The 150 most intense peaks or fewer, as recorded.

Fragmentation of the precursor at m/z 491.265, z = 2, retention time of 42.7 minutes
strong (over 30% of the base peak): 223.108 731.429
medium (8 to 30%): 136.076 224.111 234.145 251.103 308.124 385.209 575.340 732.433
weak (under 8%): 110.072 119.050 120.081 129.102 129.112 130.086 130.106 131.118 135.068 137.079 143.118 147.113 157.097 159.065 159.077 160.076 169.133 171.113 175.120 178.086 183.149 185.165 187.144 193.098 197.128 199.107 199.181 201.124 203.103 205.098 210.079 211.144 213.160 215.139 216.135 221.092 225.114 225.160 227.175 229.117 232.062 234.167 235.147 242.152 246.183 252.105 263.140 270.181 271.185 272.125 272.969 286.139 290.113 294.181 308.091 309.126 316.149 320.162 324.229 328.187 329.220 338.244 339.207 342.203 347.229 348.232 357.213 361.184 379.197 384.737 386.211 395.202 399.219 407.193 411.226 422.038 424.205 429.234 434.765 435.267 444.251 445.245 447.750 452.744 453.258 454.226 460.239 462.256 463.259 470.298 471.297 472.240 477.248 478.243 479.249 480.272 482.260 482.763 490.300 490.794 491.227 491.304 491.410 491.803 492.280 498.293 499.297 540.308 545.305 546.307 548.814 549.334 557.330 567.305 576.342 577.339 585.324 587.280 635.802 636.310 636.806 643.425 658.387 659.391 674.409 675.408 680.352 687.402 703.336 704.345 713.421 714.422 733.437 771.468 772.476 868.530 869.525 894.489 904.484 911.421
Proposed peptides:
1. SYGVLDISK 99%
Chemical formula: C44H72N10O15
Backbone bonds with an ion: 8 of 8
Order not fixed by the main ion series: none
Identified fragments: 223.11 a2; 731.43 y7; 732.43 y7 isotope; 575.34 y5; 136.08 imm. Y; 251.10 b2; 385.21 int(GVLD); 224.11 a2 isotope; 234.15 y2; 308.12 b3; 129.10 y1-18; 462.26 y4; 347.23 y3; 674.41 y6; 733.44 y7 2nd isotope; 576.34 y5 isotope; 147.11 y1; 157.10 int(GV); 130.09 y1-17; 386.21 int(GVLD) isotope; 379.20 a4; 229.12 int(LD); 216.14 y2-18; 185.17 int(VL-28); 252.11 b2 isotope; 463.26 y4 isotope; 270.18 int(GVL); 348.23 y3 isotope; 713.42 y7-18; 201.12 int(IS); 894.49 y8; 447.75 y8^2+; 221.09 int(YG); 675.41 y6 isotope; 557.33 y5-18; 309.13 b3 isotope; 328.19 int(VLD); 429.23 int(LDIS); 137.08 imm. Y isotope; 320.16 int(YGV); 329.22 y3-18; 714.42 y7-18 isotope; 407.19 b4; 357.21 y7-18^2+; 213.16 int(VL); 235.15 y2 isotope; 271.19 int(GVL) isotope; 342.20 int(LDI); 130.11 y1-18 isotope; 316.15 int(DIS); 290.11 b3-18; 482.26 precursor-18^2+; 193.10 int(YG-28); 225.11 a2 2nd isotope; 482.76 precursor-18^2+ isotope

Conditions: The biological source of the sample is Homo sapiens. Tandem mass spectra were obtained by HCD.